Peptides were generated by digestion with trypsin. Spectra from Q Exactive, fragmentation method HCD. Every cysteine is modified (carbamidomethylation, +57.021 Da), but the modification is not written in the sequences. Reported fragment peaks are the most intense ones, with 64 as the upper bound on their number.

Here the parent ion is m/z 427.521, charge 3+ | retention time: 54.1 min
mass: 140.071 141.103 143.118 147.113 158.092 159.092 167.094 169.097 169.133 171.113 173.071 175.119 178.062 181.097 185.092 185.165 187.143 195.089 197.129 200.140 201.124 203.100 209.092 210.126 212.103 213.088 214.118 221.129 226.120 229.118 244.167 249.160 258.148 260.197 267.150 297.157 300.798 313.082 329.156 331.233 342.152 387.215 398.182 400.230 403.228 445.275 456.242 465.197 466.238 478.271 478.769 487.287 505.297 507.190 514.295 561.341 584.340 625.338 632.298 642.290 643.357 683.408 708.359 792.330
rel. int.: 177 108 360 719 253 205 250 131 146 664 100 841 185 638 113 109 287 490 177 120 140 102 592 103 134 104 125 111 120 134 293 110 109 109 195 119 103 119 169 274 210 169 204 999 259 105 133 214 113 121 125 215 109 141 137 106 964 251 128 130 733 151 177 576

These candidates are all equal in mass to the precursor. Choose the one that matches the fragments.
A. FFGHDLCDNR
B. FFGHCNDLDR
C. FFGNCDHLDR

Selected: B, FFGHCNDLDR. Matched fragment ions of the b and y series: 3 for A, 5 for B and 3 for C.

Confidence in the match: 99%
Labelled peaks:
y1-17: 158.092
y1: 175.119
a2: 267.150
y3: 403.228
y7^2: 465.197
y5: 632.298
y6: 792.330